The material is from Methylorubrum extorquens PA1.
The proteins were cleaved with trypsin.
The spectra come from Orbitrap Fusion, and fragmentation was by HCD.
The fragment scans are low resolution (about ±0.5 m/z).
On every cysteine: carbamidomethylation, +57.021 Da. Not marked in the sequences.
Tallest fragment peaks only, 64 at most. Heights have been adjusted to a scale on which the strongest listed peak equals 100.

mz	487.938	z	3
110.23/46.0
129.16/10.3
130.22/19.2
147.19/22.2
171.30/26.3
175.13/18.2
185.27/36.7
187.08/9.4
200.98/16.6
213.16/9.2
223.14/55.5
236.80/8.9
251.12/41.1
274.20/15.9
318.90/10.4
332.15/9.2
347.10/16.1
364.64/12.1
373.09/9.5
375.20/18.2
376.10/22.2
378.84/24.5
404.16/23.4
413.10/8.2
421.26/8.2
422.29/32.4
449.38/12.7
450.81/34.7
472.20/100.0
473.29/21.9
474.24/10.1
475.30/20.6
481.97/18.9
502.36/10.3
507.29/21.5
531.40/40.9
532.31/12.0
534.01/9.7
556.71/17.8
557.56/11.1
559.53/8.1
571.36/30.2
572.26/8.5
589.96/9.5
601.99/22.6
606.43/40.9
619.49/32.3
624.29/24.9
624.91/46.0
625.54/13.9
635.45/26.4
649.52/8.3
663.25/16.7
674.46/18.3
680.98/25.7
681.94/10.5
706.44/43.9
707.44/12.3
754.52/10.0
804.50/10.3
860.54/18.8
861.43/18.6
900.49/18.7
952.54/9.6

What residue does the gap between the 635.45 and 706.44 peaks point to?
The residue mass of alanine (A) is 71.04, which matches the gap of 70.99.

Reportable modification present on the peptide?
No modifications to list.

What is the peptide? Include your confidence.
HIVVLGHATCGGIK
Reliability: 0.99
Lower-ranked matches: none in contention

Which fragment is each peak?
147.19 (y1); 635.45 (y6); 706.44 (y7); 422.29 (y8^2); 900.49 (y9); 450.81 (y9^2); 507.29 (y10^2); 606.43 (y12^2); 663.25 (y13^2); 251.12 (b2); 449.38 (b4); 619.49 (b6); 378.84 (b7^2); 601.99 (b12^2); 129.16 (y1-H2O); 649.52 (b13-H2O^2); 223.14 (a2); 110.23 (imm. H); 707.44 (y7 iso1)

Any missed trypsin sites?
There are none.

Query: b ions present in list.
b2, b4, b6, b7 and b12.

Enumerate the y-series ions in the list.
y1, y6, y7, y8, y9, y10, y12 and y13.